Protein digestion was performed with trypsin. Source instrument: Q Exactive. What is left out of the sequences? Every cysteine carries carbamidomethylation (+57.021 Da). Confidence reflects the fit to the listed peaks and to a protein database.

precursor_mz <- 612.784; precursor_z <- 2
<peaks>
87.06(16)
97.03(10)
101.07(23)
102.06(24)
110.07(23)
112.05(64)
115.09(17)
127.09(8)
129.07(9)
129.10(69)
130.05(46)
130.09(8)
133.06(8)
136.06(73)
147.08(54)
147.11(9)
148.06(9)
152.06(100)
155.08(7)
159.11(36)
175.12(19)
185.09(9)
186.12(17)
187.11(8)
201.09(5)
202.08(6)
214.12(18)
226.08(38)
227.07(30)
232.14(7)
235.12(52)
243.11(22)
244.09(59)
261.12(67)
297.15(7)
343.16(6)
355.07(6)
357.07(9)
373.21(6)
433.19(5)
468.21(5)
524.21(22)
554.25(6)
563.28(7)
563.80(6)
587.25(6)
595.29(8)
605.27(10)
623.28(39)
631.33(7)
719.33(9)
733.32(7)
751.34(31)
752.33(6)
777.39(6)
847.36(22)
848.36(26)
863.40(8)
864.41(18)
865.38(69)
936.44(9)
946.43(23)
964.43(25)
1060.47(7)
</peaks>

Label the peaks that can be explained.
147.08 (y1 +Q) | 261.12 (y2 +N) | 235.12 (b2 +HP) | 524.21 (b5 +SDS) | 623.28 (b6 +V) | 751.34 (b7 +Q) | 865.38 (b8 +N) | 433.19 (b8++) | 129.07 (y1-H2O) | 130.05 (y1-NH3) | 243.11 (y2-H2O) | 244.09 (y2-NH3) | 343.16 (y3-NH3) | 605.27 (b6-H2O) | 733.32 (b7-H2O) | 847.36 (b8-H2O) | 848.36 (b8-NH3) | 946.43 (b9-H2O) | 1060.47 (b10-H2O) | 159.11 (int. SV-CO) | 185.09 (int. PS) | 186.12 (int. NV-CO) | 187.11 (int. SV) | 214.12 (int. NV) | 87.06 (imm(N)) | 101.07 (imm(Q)) | 110.07 (imm(H))

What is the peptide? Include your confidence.
HPSDSVQNVNQ (confidence 99%)

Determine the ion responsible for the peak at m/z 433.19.
Ion b8++ is the peak at m/z 433.19: the first 8 residues (HPSDSVQN), charge 2+.

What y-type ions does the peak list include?
y1 and y2.